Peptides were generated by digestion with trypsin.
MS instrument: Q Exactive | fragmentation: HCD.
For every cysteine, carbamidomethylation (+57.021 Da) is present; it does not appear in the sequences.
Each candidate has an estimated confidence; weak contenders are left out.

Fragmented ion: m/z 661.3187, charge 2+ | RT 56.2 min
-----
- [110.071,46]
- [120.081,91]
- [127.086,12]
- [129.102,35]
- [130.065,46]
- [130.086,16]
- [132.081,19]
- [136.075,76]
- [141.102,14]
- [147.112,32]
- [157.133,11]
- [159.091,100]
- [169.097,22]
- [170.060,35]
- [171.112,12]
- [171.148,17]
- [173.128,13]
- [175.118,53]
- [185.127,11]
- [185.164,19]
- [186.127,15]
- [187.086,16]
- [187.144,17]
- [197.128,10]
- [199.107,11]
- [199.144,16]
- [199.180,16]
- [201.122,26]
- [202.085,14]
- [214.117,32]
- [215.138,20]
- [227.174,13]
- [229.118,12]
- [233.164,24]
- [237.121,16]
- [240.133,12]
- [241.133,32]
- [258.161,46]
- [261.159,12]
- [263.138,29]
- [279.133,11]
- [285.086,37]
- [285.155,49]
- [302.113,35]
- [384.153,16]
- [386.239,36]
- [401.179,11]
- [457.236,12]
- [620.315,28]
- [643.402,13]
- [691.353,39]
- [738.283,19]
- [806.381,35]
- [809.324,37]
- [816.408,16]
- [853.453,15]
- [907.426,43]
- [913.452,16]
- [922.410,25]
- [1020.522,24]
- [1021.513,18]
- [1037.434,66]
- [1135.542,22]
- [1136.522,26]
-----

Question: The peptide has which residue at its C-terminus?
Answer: R = arginine.

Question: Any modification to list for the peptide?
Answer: No, none.

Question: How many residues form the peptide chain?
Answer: Number of residues: 11.

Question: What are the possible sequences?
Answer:
- WDLTDASVVCR	90%

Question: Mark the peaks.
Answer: 159.091 is imm(W); 175.118 is y1; 302.113 is b2; 620.315 is y5; 691.353 is y6; 806.381 is y7; 907.426 is y8; 1020.522 is y9; 1135.542 is y10